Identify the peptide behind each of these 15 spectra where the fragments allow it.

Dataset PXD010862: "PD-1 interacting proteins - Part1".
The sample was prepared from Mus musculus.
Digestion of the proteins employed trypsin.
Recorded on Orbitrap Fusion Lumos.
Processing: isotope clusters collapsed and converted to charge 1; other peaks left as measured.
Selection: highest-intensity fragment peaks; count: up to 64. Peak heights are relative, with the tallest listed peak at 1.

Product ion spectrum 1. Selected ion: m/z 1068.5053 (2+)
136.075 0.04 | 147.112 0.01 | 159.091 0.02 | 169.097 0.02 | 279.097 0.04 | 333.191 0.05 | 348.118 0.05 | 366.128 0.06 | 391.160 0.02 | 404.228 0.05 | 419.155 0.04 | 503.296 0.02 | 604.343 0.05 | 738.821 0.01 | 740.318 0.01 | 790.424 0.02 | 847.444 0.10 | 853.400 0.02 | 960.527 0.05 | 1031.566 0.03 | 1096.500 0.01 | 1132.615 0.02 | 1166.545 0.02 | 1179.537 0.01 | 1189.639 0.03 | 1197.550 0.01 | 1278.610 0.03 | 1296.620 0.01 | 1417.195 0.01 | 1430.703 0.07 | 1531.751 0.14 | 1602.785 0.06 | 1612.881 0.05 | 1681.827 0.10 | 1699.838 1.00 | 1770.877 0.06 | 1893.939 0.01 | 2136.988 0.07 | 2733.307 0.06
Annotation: 147.11 [y1], 333.19 [y2], 404.23 [y3], 503.30 [y4], 604.34 [y5], 790.42 [y6], 847.44 [y7], 960.53 [y8], 1031.57 [y9], 1132.62 [y10], 1189.64 [y11], 1430.70 [y14], 1531.75 [y15], 1602.79 [y16], 1699.84 [y17], 1770.88 [y18], 279.10 [b2], 366.13 [b3], 1681.83 [y17-H2O], 348.12 [b3-H2O], 419.16 [b4-H2O], 169.10 [int. AP], 136.08 [Imm-Y], 159.09 [Imm-W]
Proposed peptides:
1. YDSAPATD[Dehydrated]GSGTALGWTVAWK | 0.50
2. YDSAPATDGS[Dehydrated]GTALGWTVAWK | 0.35

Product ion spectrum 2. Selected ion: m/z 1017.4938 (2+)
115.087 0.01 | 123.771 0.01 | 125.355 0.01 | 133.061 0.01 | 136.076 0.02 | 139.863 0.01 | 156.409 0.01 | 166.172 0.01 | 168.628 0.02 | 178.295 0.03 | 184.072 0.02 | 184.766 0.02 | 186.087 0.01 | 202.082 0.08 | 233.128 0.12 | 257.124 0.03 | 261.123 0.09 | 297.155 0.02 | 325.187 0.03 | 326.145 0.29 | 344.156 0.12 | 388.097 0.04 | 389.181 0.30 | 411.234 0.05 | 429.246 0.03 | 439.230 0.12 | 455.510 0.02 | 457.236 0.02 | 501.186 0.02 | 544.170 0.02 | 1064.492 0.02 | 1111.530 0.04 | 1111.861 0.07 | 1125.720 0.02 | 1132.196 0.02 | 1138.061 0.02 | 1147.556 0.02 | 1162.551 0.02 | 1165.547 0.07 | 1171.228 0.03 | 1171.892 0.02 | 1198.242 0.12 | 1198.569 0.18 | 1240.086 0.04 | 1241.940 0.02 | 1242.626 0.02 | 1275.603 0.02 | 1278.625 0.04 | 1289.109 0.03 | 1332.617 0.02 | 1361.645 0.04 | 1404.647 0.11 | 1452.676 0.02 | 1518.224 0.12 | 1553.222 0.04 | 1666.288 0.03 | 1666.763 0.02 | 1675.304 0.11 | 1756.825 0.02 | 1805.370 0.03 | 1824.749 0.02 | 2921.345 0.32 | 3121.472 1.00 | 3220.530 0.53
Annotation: 1275.60 [y10], 389.18 [b4], 325.19 [b4-CH4SO]
Proposed peptides:
1. VAAM[Oxidation]GALQGLRQDWGC[Carbamidomethyl]QR at M+1 | 0.45

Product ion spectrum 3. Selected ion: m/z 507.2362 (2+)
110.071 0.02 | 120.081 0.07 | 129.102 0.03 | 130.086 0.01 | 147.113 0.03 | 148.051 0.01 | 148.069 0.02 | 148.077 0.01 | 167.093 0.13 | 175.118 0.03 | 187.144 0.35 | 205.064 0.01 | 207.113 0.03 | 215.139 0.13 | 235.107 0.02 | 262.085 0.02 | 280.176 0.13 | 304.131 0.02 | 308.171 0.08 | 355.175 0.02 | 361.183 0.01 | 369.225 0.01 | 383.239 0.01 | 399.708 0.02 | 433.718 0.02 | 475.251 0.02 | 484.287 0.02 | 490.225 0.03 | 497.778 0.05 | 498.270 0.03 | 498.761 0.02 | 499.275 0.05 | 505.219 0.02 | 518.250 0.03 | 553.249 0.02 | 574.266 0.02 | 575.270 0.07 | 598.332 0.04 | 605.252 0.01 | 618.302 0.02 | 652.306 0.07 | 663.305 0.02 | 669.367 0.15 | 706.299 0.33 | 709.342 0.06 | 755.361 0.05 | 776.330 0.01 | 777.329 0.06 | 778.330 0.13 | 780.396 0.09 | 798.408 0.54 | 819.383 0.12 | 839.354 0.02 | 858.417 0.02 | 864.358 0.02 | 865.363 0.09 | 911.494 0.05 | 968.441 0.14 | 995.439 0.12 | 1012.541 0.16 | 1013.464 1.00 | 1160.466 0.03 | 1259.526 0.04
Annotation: 175.12 [y1], 361.18 [y3], 490.23 [y4], 605.25 [y5], 706.30 [y6], 819.38 [y7], 308.17 [b2], 839.35 [b7], 167.09 [a1], 280.18 [a2], 1013.46 [precursor], 110.07 [Imm-H]
Proposed peptides:
1. H[Carbamidomethyl]ITDEADR | 0.45
2. [Carbamidomethyl]-HITDEADR | 0.40

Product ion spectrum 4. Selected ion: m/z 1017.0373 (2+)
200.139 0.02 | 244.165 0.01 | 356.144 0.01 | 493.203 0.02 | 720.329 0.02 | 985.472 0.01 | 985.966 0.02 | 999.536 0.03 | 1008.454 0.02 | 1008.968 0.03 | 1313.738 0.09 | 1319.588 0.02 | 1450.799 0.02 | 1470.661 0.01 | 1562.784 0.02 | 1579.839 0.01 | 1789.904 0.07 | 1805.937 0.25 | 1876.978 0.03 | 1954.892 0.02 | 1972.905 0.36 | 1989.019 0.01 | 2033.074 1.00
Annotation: no assignments
Proposed peptides: no reliable match

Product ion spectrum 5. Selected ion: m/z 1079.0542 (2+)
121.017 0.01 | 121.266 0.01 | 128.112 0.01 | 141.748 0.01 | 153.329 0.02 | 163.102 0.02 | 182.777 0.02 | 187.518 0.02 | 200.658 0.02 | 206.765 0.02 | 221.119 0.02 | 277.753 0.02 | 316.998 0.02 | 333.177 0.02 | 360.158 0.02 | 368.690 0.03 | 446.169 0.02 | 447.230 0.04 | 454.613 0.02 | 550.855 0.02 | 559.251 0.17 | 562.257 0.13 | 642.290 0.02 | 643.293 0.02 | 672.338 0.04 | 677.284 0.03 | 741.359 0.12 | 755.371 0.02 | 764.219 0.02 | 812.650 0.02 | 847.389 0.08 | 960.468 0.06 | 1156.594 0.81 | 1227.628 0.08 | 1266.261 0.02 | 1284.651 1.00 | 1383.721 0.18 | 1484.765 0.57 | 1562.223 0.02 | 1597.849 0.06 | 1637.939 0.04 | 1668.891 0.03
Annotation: no assignments
Proposed peptides: no peptide assigned

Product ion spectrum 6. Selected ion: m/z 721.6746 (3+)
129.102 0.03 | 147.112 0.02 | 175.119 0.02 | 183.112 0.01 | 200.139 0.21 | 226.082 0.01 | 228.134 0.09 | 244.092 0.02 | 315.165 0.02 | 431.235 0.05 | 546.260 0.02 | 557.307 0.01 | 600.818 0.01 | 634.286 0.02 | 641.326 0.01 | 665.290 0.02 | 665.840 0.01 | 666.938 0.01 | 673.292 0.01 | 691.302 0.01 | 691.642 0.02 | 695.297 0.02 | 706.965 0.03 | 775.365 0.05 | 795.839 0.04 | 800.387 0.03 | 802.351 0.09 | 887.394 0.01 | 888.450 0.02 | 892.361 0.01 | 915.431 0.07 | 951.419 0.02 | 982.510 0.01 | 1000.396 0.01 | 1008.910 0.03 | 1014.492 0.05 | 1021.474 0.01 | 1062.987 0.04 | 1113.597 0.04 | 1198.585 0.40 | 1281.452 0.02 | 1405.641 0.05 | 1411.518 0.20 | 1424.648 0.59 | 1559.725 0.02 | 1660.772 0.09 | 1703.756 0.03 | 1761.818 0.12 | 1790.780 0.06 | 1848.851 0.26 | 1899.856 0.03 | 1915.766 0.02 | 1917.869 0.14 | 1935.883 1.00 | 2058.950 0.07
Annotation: 175.12 [y1], 431.24 [y4], 546.26 [y5], 775.37 [y7], 888.45 [y8], 1113.60 [y10], 557.31 [y10 2+], 600.82 [y11 2+], 1559.73 [y14], 1660.77 [y15], 1761.82 [y16], 1848.85 [y17], 1935.88 [y18], 228.13 [b2], 315.17 [b3], 1917.87 [y18-H2O], 200.14 [a2], 244.09 [int. QN[Deamidated]]
Proposed peptides:
1. NLSSTTDDESPKLTQN[Deamidated]GAQR | 0.98

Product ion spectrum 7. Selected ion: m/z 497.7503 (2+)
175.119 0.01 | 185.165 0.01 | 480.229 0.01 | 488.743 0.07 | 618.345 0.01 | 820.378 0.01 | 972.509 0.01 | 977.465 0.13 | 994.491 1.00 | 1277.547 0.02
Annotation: no assignments
Proposed peptides: no peptide assigned

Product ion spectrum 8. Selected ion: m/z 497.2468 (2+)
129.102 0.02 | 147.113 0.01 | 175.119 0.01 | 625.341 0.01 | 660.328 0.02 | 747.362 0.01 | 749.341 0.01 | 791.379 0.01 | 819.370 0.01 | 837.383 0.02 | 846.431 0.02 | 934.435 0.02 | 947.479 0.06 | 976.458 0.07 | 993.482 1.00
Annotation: 175.12 [y1], 837.38 [y8], 819.37 [b8], 791.38 [a8], 993.48 [precursor]
Proposed peptides:
1. RGFS[Formyl]ANSAR | 0.20
2. RGFSANS[Formyl]AR | 0.20

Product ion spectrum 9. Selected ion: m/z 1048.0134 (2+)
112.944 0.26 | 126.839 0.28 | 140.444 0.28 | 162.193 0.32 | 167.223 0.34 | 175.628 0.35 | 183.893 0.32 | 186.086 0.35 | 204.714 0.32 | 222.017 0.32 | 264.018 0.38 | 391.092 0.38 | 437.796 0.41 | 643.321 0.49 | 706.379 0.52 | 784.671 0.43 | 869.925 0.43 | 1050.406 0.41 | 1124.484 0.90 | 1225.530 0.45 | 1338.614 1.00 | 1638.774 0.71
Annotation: no assignments
Proposed peptides: unassigned

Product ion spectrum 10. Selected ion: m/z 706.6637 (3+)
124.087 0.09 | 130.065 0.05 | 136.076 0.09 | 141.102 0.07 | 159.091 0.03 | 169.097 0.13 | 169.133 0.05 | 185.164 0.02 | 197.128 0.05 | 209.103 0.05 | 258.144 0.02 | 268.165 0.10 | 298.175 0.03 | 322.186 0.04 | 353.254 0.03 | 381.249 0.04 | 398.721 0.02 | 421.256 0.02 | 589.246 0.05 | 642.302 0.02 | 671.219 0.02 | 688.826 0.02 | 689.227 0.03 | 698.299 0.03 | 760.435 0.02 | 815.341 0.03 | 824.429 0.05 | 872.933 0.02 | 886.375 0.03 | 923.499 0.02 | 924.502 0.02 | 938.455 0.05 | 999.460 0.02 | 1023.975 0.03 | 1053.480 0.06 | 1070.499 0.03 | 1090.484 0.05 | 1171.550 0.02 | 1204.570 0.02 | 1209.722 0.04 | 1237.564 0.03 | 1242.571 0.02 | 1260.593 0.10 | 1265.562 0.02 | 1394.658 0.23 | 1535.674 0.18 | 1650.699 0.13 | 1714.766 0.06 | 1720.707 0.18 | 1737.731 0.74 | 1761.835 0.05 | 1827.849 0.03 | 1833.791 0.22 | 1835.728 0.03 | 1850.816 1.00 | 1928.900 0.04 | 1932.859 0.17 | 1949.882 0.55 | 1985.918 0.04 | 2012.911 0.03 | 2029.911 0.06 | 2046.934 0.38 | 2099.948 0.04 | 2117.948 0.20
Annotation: no assignments
Proposed peptides: unidentified

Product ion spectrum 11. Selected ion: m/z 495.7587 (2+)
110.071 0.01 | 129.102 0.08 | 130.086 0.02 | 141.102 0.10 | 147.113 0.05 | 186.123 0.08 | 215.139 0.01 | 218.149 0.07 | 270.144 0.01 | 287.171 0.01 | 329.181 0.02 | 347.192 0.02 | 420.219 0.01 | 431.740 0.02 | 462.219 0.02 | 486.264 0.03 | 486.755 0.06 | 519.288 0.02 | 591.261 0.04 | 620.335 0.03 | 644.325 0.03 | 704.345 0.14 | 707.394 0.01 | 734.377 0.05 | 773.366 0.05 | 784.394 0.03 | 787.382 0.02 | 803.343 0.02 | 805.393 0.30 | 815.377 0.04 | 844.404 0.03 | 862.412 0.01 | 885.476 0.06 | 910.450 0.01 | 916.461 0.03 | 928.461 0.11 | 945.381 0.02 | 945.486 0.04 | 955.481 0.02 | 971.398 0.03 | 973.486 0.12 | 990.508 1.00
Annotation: 147.11 [y1], 218.15 [y2], 347.19 [y3], 462.22 [y4], 591.26 [y5], 704.35 [y6], 805.39 [y7], 186.12 [b1], 287.17 [b2], 644.33 [b5], 773.37 [b6], 844.40 [b7], 129.10 [y1-H2O], 130.09 [y1-NH3], 329.18 [y3-H2O], 787.38 [y7-H2O], 270.14 [b2-NH3], 486.76 [precursor-H2O 2+], 990.51 [precursor]
Proposed peptides:
1. [Carbamidomethyl]-KTLEDEAK | 0.65
2. K[Carbamidomethyl]TLEDEAK | 0.25

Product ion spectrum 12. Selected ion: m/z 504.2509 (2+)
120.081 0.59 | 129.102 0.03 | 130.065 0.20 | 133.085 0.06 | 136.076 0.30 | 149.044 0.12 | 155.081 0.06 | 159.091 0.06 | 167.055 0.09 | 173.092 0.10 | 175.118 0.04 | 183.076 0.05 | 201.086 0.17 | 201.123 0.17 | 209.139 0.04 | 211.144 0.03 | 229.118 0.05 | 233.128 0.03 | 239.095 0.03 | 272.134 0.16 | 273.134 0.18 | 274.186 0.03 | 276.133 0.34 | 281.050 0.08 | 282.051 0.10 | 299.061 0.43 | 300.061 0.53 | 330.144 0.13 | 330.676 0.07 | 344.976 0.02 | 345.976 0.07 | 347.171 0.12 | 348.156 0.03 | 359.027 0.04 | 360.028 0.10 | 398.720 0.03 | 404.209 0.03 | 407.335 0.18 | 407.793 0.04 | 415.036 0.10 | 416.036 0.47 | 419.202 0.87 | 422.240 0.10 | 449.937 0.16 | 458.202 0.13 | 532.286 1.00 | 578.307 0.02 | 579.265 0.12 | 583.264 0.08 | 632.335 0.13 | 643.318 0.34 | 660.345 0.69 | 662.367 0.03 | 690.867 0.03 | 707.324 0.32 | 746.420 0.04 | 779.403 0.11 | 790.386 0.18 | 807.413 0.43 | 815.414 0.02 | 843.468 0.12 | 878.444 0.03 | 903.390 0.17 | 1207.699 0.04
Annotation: 175.12 [y1], 272.13 [y2], 419.20 [y3], 532.29 [y4], 660.35 [y5], 330.68 [y5 2+], 807.41 [y6], 404.21 [y6 2+], 878.44 [y7], 201.09 [b2], 348.16 [b3], 643.32 [y5-NH3], 790.39 [y6-NH3], 183.08 [b2-H2O], 330.14 [b3-H2O], 458.20 [b4-H2O], 173.09 [a2], 276.13 [int. FQ], 347.17 [int. AFQ], 120.08 [Imm-F]
Proposed peptides:
1. EAFQLFD[Dehydrated]R | 0.90

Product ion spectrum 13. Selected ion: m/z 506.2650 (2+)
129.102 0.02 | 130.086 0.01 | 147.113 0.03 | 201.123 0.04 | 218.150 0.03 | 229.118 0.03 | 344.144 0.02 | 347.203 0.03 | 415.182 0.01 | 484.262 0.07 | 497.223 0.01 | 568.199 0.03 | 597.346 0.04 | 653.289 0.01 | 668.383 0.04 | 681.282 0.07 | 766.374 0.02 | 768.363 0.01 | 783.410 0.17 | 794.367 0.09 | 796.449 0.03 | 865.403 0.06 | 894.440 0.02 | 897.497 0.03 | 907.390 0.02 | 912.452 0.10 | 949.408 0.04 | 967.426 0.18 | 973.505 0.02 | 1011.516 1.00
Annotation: 147.11 [y1], 347.20 [b3], 768.36 [b7], 865.40 [b8], 129.10 [y1-H2O], 130.09 [y1-NH3], 794.37 [y7-H2O]
Proposed peptides:
1. KAFLDNGPK with a sodium ion in place of a proton (+21.982 Da); the site is not settled | 0.30

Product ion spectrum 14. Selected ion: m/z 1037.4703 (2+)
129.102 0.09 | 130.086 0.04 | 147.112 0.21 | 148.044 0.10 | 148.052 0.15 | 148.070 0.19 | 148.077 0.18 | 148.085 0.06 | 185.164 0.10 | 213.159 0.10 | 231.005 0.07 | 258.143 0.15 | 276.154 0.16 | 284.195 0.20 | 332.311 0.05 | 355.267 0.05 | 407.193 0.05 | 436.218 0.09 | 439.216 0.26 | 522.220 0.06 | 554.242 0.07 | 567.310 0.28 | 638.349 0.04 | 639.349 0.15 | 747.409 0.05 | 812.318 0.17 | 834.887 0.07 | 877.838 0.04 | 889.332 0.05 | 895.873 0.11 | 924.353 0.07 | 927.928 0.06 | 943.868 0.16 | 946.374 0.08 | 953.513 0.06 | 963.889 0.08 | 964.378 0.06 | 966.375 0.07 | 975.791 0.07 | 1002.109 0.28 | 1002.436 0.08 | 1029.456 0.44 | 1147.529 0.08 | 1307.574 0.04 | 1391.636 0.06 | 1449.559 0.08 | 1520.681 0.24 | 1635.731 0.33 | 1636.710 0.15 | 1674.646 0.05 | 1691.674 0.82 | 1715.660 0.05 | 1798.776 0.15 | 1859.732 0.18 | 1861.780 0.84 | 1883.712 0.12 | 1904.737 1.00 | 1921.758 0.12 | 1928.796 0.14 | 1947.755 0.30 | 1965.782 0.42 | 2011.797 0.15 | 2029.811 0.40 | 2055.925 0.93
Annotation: 147.11 [y1], 276.15 [y2], 439.22 [y3], 554.24 [y4], 1691.67 [y13], 895.87 [y14 2+], 1861.78 [y15], 213.16 [b2], 284.20 [b3], 1147.53 [b10], 1520.68 [b13], 1635.73 [b14], 1798.78 [b15], 129.10 [y1-H2O], 130.09 [y1-NH3], 258.14 [y2-H2O], 1674.65 [y13-NH3], 1002.44 [b9-NH3], 185.16 [a2]
Proposed peptides:
1. VLAVNQENEQLMEDYEK with a sodium ion in place of a proton (+21.982 Da) (unlocalised) | 0.90

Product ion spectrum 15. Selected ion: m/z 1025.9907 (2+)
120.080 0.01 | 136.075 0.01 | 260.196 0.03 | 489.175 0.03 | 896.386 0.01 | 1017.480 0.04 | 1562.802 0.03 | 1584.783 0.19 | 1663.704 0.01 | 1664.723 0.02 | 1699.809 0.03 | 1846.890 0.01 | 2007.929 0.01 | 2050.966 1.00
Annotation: 260.20 [y2], 1562.80 [y13], 1699.81 [y14], 1846.89 [y15], 489.18 [b4], 1663.70 [b14], 1017.48 [precursor-NH3 2+], 2050.97 [precursor], 120.08 [Imm-F], 136.08 [Imm-Y]
Proposed peptides:
1. GFFDPNTEENLTYLQLK with a sodium ion in place of a proton (+21.982 Da); the site is not settled | 0.40